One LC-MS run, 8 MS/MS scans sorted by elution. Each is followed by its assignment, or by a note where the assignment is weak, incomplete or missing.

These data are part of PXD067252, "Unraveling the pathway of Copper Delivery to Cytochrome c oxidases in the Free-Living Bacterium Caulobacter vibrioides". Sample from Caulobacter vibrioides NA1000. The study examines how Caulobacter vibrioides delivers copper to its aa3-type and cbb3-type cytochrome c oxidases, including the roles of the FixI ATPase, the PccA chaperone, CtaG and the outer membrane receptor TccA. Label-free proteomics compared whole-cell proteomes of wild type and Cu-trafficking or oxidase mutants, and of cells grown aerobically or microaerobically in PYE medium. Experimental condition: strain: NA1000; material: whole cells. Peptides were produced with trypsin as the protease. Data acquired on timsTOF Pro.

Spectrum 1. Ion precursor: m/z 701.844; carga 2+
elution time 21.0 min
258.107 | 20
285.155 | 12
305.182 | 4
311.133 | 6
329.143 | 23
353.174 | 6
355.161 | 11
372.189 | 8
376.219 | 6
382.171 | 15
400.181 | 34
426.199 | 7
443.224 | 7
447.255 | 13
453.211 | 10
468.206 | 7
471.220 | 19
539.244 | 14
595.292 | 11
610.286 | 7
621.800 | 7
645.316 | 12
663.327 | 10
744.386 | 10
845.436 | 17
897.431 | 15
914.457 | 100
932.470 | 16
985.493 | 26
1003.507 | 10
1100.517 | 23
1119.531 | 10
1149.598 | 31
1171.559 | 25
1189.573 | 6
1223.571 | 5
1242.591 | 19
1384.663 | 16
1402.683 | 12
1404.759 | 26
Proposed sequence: AAAADASTVT[Dehydrated]DAASAK
Probability: 0.45
Alternatives: AAAADASTVTD[Dehydrated]AASAK (0.20); AAAADAST[Dehydrated]VTDAASAK (0.20); other (0.15)
Organism: Caulobacter vibrioides
Assignments, assuming the first: y3 at 305.18, y4 at 376.22, y5 at 447.26, y7 at 645.32, y8 at 744.39, y9 at 845.44, y10 at 932.47, y11 at 1003.51, y13 at 1189.57, y13²⁺ at 595.29, b4 at 285.16, b5 at 400.18, b6 at 471.22, y10-H2O at 914.46, y11-H2O at 985.49, y12-H2O at 1100.52, y13-H2O at 1171.56, y14-H2O at 1242.59, y14-H2O²⁺ at 621.80, b5-H2O at 382.17, b6-H2O at 453.21, a5 at 372.19, a6 at 443.22, parent at 1402.68, internal-AAD at 258.11, internal-AAAD at 329.14

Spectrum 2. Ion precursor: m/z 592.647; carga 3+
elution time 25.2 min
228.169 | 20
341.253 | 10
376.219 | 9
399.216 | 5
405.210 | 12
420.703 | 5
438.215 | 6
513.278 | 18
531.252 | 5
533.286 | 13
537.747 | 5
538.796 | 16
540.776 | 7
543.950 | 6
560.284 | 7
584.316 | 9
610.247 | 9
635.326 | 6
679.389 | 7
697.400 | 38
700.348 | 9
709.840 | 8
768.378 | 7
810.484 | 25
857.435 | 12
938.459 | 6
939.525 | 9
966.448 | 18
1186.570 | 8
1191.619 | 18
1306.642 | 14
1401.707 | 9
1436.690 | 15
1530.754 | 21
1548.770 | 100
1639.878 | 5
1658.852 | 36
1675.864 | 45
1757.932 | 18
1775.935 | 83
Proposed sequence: VKLEN[Deamidated]DHEIIAHTAGK
Probability: 0.98
PTMs: deamidation on N5; Calculated mass: 1774.9214 Da; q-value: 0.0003; Organism: Caulobacter vibrioides; Order not fixed by the main ion series: V1-K2, T13-K16
Assignments: y4 at 376.22, y5 at 513.28, y6 at 584.32, y7 at 697.40, y8 at 810.48, y9 at 939.53, y10²⁺ at 538.80, y11 at 1191.62, y12 at 1306.64, y14 at 1548.77, b2 at 228.17, b3 at 341.25, b6 at 700.35, b8 at 966.45, y7-H2O at 679.39, y13-NH3²⁺ at 709.84, y14-H2O at 1530.75, y15-H2O at 1658.85, a8 at 938.46, parent at 1775.94

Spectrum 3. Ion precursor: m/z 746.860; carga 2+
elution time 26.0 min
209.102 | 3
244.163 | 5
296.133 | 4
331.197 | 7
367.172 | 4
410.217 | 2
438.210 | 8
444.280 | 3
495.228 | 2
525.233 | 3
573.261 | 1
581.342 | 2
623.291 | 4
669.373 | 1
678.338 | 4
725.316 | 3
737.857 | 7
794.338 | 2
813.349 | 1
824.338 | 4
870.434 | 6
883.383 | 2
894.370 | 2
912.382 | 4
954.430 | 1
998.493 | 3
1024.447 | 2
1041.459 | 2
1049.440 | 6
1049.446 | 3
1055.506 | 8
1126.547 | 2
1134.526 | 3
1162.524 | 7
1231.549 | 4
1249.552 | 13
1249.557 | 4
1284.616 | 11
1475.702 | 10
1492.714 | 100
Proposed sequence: HASAAGQSDSHLSPK
Probability: 0.99
PTMs: none; Calculated mass: 1491.7066 Da; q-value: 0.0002; Organism: Caulobacter vibrioides; Peptide ends: one end was not made by the enzyme; Order not fixed by the main ion series: S8-S10, P14-K15
Assignments: y2 at 244.16, y3 at 331.20, y4 at 444.28, y5 at 581.34, y8 at 870.43, y9 at 998.49, y10 at 1055.51, y11 at 1126.55, y13 at 1284.62, y14²⁺ at 678.34, b2 at 209.10, b3 at 296.13, b4 at 367.17, b5 at 438.21, b6 at 495.23, b7 at 623.29, b10 at 912.38, b11 at 1049.44, b12 at 1162.52, b13 at 1249.56, b10-H2O at 894.37, b12-NH3²⁺ at 573.26, b13-H2O at 1231.55, a5 at 410.22, a12 at 1134.53, parent-H2O²⁺ at 737.86, parent at 1492.71

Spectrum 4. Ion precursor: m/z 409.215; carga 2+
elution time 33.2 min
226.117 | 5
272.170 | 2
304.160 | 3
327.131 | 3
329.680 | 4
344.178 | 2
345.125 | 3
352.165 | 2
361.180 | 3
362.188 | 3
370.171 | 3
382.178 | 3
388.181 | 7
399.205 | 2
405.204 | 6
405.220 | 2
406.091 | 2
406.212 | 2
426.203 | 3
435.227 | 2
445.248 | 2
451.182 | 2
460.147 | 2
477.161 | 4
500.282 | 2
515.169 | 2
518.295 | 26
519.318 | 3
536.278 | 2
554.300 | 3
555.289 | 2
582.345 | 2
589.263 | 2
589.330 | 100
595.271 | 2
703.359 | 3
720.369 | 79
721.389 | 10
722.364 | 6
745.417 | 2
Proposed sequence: PMAITER
Probability: 0.99
PTMs: none; Calculated mass: 816.4164 Da; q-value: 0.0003; Organism: Caulobacter vibrioides; Peptide ends: one end was not made by the enzyme; Order not fixed by the main ion series: E6-R7
Assignments: y2 at 304.16, y3 at 405.20, y4 at 518.30, y5 at 589.33, y6 at 720.37, y3-NH3 at 388.18, y4-H2O at 500.28, internal-ITE at 344.18

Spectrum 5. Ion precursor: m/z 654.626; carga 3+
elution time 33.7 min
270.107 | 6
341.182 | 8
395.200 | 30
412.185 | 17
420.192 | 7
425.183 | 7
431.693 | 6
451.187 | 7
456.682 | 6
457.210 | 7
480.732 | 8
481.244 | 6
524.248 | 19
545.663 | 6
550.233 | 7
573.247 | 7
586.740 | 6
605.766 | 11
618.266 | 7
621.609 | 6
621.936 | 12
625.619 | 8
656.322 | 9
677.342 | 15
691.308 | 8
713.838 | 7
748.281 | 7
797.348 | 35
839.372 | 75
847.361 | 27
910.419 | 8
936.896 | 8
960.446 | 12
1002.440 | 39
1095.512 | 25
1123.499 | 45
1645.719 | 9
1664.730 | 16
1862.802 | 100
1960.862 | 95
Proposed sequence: VDT[Dehydrated]APDHELYWEEYGR
Probability: 0.60
Alternatives: VD[Dehydrated]TAPDHELYWEEYGR (0.25)
Organism: Caulobacter vibrioides
Assignments, assuming the first: y3 at 395.20, y4 at 524.25, y6 at 839.37, y6²⁺ at 420.19, y7 at 1002.44, y10²⁺ at 691.31, y12²⁺ at 797.35, y13 at 1664.73, y15 at 1862.80, y15³⁺ at 621.61, b8 at 847.36, b9 at 960.45, b9²⁺ at 480.73, b10 at 1123.50, a10 at 1095.51, internal-DT[Dehydrated]A at 270.11

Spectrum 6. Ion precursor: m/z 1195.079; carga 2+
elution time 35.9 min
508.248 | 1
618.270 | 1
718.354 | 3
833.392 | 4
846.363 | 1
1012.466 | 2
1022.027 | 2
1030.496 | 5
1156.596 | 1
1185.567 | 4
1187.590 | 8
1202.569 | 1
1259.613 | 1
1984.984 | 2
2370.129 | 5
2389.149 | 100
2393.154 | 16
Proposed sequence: YANGPSAGQAITAPGSLN[Deamidated]GNGLAMR
Probability: 0.50
Alternatives: YANGPSAGQAITAPGSLNGN[Deamidated]GLAMR (0.05); other (0.45)
Assignments, assuming the first: y7 at 718.35, y8 at 833.39, y12 at 1187.59, b9 at 846.36, b11 at 1030.50, b13 at 1202.57, b11-H2O at 1012.47, b13-NH3 at 1185.57, parent at 2389.15

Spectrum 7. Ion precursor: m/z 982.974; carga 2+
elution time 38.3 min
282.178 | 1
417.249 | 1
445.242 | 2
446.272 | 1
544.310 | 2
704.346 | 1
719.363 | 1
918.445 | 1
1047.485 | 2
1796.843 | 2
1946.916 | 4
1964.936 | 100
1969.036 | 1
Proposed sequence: PALYVC[Carbamidomethyl]NVEEASADKGNK
Probability: 0.90
PTMs: carbamidomethylation on C6; Calculated mass: 1963.9309 Da; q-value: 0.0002; Organism: Caulobacter vibrioides; Peptide ends: one end was not made by the enzyme; Order not fixed by the main ion series: P1-A2, N7-A11, S12-D14, K15-K18
Assignments: y4 at 446.27, y7 at 719.36, y16 at 1796.84, b3 at 282.18, b4 at 445.24, b5 at 544.31, b6 at 704.35, a4 at 417.25, parent at 1964.94

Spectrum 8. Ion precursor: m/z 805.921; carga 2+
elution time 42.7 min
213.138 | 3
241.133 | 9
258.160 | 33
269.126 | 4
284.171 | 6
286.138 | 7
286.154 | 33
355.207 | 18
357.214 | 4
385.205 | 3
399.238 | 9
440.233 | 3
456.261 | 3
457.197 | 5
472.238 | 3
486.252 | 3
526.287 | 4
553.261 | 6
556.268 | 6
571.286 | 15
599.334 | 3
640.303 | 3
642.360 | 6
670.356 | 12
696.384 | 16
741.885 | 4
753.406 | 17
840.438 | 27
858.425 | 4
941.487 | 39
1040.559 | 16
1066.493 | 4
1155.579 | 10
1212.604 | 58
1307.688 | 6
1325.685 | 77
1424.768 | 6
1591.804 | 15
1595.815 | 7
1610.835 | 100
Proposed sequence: WVIGDVTSGPMLAHK
Probability: 0.99
PTMs: none; Calculated mass: 1609.8286 Da; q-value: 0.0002; Organism: Caulobacter vibrioides; Peptide ends: one end was not made by the enzyme; Order not fixed by the main ion series: M11-L12, H14-K15
Assignments: y2 at 284.17, y3 at 355.21, y5 at 599.33, y6 at 696.38, y7 at 753.41, y8 at 840.44, y9 at 941.49, y10 at 1040.56, y11 at 1155.58, y12 at 1212.60, y13 at 1325.69, y14 at 1424.77, b2 at 286.15, b3 at 399.24, b4 at 456.26, b5 at 571.29, b6 at 670.36, b8 at 858.43, y13-H2O at 1307.69, a2 at 258.16, a6 at 642.36, parent at 1610.84, internal-IGD at 286.14, internal-VIGD at 385.21